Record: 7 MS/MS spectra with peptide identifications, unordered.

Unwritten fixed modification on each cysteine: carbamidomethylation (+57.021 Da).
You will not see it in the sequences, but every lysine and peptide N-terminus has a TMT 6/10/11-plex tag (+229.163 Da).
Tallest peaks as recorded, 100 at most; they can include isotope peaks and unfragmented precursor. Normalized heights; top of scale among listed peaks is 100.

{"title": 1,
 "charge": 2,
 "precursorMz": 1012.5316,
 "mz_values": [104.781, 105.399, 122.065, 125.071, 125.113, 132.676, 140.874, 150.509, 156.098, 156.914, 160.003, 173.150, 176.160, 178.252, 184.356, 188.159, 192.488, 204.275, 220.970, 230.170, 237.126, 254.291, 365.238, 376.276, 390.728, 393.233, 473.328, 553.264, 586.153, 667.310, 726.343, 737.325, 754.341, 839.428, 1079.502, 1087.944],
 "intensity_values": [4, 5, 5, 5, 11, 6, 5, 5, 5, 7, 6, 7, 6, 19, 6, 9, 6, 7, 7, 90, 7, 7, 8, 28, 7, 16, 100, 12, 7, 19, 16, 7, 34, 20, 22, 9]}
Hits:
  YCNSLPDIPFDPK [very strong]
Marked peaks:
ion	m/z
y2	473.328
whole tag	230.170
b4	754.341
y1	376.276
b7	1079.502
b3	667.310
b1	393.233
a4	726.343
b2	553.264
a1	365.238

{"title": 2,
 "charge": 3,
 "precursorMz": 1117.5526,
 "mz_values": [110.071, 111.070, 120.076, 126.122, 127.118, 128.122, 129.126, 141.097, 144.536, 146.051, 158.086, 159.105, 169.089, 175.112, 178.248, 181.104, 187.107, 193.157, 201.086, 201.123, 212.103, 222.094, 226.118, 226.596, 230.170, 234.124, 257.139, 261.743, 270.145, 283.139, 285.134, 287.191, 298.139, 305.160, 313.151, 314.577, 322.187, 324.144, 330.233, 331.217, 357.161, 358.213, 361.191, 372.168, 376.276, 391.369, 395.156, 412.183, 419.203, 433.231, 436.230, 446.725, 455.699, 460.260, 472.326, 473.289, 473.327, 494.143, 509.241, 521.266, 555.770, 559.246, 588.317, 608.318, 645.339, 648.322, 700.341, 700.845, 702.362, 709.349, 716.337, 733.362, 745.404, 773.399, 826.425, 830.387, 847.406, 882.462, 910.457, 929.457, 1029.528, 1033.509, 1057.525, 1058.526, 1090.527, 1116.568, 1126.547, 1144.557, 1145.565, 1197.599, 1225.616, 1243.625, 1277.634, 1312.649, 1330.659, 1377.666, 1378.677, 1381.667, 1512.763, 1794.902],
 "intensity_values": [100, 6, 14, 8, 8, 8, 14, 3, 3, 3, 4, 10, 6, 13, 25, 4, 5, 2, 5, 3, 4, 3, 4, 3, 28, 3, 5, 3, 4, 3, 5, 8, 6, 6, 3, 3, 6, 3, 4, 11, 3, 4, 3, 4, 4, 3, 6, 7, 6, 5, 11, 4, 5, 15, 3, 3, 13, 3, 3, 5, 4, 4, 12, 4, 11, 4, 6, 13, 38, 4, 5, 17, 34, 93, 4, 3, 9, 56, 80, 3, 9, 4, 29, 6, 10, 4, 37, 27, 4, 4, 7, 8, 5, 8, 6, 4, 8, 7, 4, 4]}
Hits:
  TEQGGAHFSVSSLAEGSVTSVGSVNPAENFR [very strong]
Marked peaks:
ion	m/z
imm(H)	110.071
b6	773.399
b7	910.457
a7	882.462
b5	702.362
b9-H2O	1126.547
a6	745.404
b8	1057.525
whole tag	230.170
b9	1144.557
y6	733.362
b2	460.260
reporter ion	129.126
b3	588.317
b4	645.339
b1	331.217
y3	436.230
y10	1090.527
y7	847.406
a8	1029.528
b10	1243.625
b11-H2O	1312.649
reporter ion	127.118
reporter ion	126.122
reporter ion	128.122
b10-H2O	1225.616
int NPAE	412.183
b11	1330.659
y3-NH3	419.203
b12-H2O(2+)	700.341
y2	322.187
int PAE	298.139
b8 M+1	1058.526
y2-NH3	305.160
int HF	285.134
int SV	187.107
int AE	201.086
int HF-CO	257.139
y6-NH3	716.337
b13-H2O	1512.763
int HFS	372.168
a9	1116.568
b7-H2O(2+)	446.725
y9	1033.509
y13	1377.666
b12(2+)	709.349
int NP	212.103
b9 M+1	1145.565
y4(2+)	283.139
int SL	201.123

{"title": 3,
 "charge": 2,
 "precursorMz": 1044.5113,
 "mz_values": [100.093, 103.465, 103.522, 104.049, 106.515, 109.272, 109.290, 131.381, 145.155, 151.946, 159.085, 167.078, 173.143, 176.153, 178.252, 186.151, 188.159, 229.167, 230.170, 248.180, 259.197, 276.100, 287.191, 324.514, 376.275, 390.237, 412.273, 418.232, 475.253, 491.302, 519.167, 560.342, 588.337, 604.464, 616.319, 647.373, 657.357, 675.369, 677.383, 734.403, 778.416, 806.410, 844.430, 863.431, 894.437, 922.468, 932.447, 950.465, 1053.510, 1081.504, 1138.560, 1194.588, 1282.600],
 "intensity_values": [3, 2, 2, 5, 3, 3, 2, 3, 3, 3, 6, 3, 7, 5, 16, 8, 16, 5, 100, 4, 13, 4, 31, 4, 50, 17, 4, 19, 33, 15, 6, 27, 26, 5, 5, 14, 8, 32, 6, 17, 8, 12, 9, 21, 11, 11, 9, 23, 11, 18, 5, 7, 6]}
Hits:
  GMGLSMGSMICGWDK [very strong]
Marked peaks:
ion	m/z
whole tag	230.170
y1	376.275
b3	475.253
b5	675.369
b1	287.191
a4	560.342
b4	588.337
b8	950.465
b7	863.431
b2	418.232
b9	1081.504
a2	390.237
y4	734.403
y2	491.302
a5	647.373
a1	259.197
b6	806.410
a9	1053.510
a8	922.468
y5	894.437
b8-H2O	932.447
a6	778.416
b5-H2O	657.357
b10	1194.588
y3	677.383
y9	1282.600
int CGWD	519.167
y7	1138.560
int SMG	276.100

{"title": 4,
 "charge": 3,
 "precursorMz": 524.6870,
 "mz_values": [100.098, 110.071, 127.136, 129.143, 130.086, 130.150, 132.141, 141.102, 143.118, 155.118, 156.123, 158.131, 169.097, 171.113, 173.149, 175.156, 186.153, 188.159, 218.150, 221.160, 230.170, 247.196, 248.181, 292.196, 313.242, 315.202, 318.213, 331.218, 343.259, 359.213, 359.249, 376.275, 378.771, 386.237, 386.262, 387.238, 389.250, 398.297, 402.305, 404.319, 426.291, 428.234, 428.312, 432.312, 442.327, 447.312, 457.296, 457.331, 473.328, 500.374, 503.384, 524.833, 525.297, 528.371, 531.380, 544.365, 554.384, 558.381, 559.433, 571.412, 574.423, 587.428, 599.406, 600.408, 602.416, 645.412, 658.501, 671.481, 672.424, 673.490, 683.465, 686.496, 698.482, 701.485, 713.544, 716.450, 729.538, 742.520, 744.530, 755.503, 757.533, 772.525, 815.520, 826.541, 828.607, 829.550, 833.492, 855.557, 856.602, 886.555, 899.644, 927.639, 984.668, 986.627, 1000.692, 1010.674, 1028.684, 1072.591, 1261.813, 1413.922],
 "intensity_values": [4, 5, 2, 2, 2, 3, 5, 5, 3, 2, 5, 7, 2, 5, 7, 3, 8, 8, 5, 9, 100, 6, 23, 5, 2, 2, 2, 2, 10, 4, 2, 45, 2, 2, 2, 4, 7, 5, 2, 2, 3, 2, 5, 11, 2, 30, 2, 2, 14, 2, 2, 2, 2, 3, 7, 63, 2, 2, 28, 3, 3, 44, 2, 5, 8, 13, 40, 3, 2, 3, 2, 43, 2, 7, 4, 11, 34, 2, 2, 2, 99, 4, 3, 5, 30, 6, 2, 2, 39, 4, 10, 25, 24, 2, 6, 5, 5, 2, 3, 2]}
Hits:
  KVAVATPAK [very strong]
Marked peaks:
ion	m/z
whole tag	230.170
b3	757.533
y3	544.365
y1	376.275
b1	587.428
b2	686.496
a2	658.501
b4	856.602
a3	729.538
y2	447.312
a4	828.607
a1	559.433
b5	927.639
y4	645.412
y5	716.450
a5	899.644
a6	1000.692
b6-H2O	1010.674
int PA-CO	141.102
b6	1028.684
int VA	171.113
y7	886.555
int VA-CO	143.118
y6	815.520
int PA	169.097
reporter ion	127.136
reporter ion	129.143
y1-NH3	359.249

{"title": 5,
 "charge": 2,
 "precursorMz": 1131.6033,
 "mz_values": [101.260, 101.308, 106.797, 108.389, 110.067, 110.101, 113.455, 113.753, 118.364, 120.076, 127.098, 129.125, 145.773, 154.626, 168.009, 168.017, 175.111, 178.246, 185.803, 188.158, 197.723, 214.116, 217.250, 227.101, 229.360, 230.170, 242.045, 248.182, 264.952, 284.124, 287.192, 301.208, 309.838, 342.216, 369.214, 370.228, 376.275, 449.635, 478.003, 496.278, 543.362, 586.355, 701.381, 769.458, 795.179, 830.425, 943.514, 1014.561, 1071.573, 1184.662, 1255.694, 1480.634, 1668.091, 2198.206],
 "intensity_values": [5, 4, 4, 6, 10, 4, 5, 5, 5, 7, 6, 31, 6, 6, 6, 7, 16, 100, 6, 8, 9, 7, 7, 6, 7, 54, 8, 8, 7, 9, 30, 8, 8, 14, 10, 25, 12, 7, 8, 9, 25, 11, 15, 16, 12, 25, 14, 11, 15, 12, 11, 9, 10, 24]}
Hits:
  GM(ox)PFSELAGLSGTPEGLVVR [strong]
Marked peaks:
ion	m/z
whole tag	230.170
reporter ion	129.125
b1	287.192
b2-CH4SO	370.228
y5	543.362
b6-CH4SO	830.425
y7	769.458
b5-CH4SO	701.381
b9-CH4SO	1071.573
b7-CH4SO	943.514
y12	1184.662
y13	1255.694
y10	1014.561

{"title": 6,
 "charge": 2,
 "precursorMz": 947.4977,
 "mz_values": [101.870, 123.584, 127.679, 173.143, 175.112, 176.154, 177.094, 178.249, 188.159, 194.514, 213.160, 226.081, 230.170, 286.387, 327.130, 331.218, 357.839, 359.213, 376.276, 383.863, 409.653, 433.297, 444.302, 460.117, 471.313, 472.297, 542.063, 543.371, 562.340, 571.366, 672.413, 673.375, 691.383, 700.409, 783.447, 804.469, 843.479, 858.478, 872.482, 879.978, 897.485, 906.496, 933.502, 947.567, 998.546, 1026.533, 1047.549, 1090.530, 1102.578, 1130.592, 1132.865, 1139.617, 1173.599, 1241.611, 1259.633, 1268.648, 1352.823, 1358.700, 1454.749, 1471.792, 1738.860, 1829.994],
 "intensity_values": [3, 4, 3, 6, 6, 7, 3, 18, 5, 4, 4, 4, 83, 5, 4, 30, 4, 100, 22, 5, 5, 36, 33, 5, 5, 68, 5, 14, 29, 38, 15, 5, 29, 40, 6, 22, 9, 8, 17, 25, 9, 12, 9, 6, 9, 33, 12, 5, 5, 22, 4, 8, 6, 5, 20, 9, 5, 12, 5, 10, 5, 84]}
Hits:
  EIVEM(ox)NEIEEGK [very strong]
Marked peaks:
ion	m/z
b1	359.213
whole tag	230.170
b2	472.297
b4	700.409
b3	571.366
y2	433.297
b7-CH4SO	1026.533
a2	444.302
a1	331.218
y4	691.383
y3	562.340
y8-CH4SO	1130.592
y1	376.276
y5	804.469
y9-CH4SO	1259.633
a4	672.413
a3	543.371
y7	1047.549
y10-CH4SO	1358.700
y11-CH4SO	1471.792
b6-CH4SO	897.485
y6	933.502
b8-CH4SO	1139.617
b5-CH4SO	783.447
b7	1090.530
y4-H2O	673.375
int IV	213.160

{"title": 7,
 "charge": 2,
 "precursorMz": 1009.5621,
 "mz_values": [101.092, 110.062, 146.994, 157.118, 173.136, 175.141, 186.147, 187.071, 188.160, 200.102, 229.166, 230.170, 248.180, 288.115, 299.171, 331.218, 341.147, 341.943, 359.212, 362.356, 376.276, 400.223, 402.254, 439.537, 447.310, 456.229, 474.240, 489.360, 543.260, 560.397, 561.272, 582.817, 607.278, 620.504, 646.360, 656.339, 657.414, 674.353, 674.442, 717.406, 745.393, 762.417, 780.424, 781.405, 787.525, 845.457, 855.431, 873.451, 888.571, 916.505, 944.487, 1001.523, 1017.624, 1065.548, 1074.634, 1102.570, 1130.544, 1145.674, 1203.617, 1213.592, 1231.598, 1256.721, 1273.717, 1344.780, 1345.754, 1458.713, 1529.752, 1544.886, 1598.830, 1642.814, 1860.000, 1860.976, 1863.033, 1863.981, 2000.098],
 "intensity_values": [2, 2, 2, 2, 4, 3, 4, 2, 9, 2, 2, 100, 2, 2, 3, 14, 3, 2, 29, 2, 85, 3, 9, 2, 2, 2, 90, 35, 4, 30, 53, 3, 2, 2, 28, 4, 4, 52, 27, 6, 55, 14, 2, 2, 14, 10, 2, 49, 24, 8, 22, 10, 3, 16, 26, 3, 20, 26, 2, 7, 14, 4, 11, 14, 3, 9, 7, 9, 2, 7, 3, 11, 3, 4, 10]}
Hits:
  EDSLAQAGETINALK [very strong]
Marked peaks:
ion	m/z
whole tag	230.170
b2	474.240
y1	376.276
b5	745.393
b3	561.272
b4	674.353
b6	873.451
y2	489.360
y3	560.397
b1	359.212
a4	646.360
y4	674.442
y9	1145.674
y8	1074.634
y6	888.571
b7	944.487
b9	1130.544
y5	787.525
y11	1344.780
a1	331.218
b10	1231.598
a6	845.457
y13	1544.886
b12	1458.713
b10-H2O	1213.592
b13	1529.752
b3-H2O	543.260
b4-H2O	656.339
y4-NH3	657.414
int INA	299.171
y7	1017.624
int GE	187.071
int AQ	200.102
b2-H2O	456.229

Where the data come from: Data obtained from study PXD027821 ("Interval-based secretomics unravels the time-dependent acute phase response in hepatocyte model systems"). Organism: Homo sapiens. Proteins were digested with trypsin. The peptides were measured on Q Exactive.